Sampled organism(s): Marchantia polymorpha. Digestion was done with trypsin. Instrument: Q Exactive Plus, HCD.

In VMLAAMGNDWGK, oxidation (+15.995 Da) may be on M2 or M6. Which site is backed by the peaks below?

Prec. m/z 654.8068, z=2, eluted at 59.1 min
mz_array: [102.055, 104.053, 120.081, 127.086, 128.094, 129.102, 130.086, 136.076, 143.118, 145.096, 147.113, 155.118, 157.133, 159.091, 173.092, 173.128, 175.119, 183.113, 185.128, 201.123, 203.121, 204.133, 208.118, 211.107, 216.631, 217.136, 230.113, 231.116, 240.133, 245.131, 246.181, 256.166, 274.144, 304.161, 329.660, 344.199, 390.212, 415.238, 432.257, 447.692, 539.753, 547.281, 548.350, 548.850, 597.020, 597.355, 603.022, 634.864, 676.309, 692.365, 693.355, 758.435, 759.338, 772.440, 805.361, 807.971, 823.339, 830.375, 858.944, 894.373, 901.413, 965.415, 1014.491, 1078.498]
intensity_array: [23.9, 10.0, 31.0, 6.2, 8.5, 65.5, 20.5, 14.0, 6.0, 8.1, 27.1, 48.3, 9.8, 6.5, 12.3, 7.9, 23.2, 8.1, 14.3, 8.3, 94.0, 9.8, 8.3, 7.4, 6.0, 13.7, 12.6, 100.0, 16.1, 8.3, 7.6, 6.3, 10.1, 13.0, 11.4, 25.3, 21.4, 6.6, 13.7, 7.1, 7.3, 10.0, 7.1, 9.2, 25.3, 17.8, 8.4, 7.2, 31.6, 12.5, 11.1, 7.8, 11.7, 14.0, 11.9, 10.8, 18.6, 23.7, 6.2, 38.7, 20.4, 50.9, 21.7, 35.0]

It sits on M6: VMLAAM(ox)GNDWGK. Evidence: b2 at 231.116, y8 at 894.373 and y9 at 965.415. Fits M6. Does not fit M2.

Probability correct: 99%
Assigned peaks: 147.113 (y1), 204.133 (y2), 390.212 (y3), 676.309 (y6), 823.339 (y7), 894.373 (y8), 447.692 (y8++), 965.415 (y9), 1078.498 (y10), 539.753 (y10++), 231.116 (b2), 344.199 (b3), 415.238 (b4), 129.102 (y1-H2O), 130.086 (y1-NH3), 759.338 (y7-CH4SO), 830.375 (y8-CH4SO), 901.413 (y9-CH4SO), 203.121 (a2), 157.133 (internal LA-CO), 185.128 (internal LA), 217.136 (internal ML-CO), 245.131 (internal ML), 256.166 (internal LAA), 104.053 (imm M), 159.091 (imm W)